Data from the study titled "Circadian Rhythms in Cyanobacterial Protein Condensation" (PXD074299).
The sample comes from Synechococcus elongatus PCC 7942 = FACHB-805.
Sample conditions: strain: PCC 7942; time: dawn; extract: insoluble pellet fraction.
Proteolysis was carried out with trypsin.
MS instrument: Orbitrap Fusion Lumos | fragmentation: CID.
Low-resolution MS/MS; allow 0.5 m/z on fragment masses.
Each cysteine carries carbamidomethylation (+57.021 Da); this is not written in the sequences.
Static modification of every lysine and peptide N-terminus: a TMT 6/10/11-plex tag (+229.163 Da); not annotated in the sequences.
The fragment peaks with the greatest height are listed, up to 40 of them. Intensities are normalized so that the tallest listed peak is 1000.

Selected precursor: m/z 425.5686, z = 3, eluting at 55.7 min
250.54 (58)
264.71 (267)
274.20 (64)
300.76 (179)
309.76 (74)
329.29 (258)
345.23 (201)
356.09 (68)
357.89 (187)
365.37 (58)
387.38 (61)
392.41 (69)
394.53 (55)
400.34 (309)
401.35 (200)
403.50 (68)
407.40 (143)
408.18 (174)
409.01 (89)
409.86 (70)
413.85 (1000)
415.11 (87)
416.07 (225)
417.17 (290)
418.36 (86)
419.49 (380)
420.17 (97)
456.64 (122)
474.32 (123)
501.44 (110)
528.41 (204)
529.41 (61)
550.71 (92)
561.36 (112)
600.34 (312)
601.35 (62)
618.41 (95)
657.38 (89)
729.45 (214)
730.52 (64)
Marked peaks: 274.20 -> y(2) +VR | 345.23 -> y(3) +A | 474.32 -> y(4) +E | 561.36 -> y(5) +S | 618.41 -> y(6) +G | 309.76 -> y(6)^2+ | 400.34 -> b(2) +GI | 528.41 -> b(3) +Q | 657.38 -> b(4) +E | 357.89 -> b(5)^2+ +G | 501.44 -> b(8)^2+ +SEA | 729.45 -> y(7)-18 | 365.37 -> y(7)-18^2+ | 392.41 -> b(6)-18^2+ | 419.49 -> parent-18^3+ | 529.41 -> b(3) iso1 | 730.52 -> y(7)-18 iso1
Match: GIQEGSEAVR
Match confidence: 99%
Runners-up: none
Modified residues: only the fixed ones | Molecular formula: C50[13C]4H92N15[15N]O19 | Monoisotopic mass: 1273.6829 Da | Precursor mass error: +0.8 ppm | Cleavages seen: 7 of 9 | Neutral mass: 1273.684 Da | Order not shown by the fragments: G1-I2, V9-R10